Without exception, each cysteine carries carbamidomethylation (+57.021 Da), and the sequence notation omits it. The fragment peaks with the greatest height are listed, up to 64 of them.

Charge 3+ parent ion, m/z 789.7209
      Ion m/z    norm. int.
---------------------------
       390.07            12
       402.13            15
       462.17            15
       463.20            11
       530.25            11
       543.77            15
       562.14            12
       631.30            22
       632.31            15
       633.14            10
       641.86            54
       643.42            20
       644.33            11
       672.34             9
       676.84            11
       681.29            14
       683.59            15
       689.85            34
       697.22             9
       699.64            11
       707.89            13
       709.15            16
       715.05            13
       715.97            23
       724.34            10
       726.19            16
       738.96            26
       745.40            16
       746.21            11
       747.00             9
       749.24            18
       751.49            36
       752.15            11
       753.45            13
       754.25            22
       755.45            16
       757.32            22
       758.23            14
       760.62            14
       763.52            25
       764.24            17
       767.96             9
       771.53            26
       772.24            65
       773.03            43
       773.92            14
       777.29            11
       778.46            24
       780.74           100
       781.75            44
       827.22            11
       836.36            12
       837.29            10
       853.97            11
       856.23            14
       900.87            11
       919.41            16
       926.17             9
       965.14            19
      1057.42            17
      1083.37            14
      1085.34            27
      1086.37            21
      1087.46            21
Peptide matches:
* DGEHEFSPADPVTEVNIKPGTK, 99%
Formula: C103H159N27O37
Cleavages seen: 9 of 21
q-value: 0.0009
Residues whose order the peaks leave open: G2-H4, E5-F6, S7-A9, P11-V15, P19-K22
Peaks accounted for:
- 402.13: y(4)
- 530.25: y(5)
- 643.42: y(6)
- 757.32: y(7)
- 641.86: y(12)^2
- 699.64: y(13)^2
- 965.14: y(18)^2
- 751.49: y(21)^3
- 715.05: b(6)
- 1085.34: b(10)
- 919.41: b(17)^2
- 697.22: b(6)-H2O
- 644.33: y(6) M+1
- 758.23: y(7) M+1

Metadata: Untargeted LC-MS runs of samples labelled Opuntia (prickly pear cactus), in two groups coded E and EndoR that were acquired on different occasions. The digesting enzyme was trypsin. Precursor fragmentation: CID. Fragment m/z values are accurate only to about 0.5.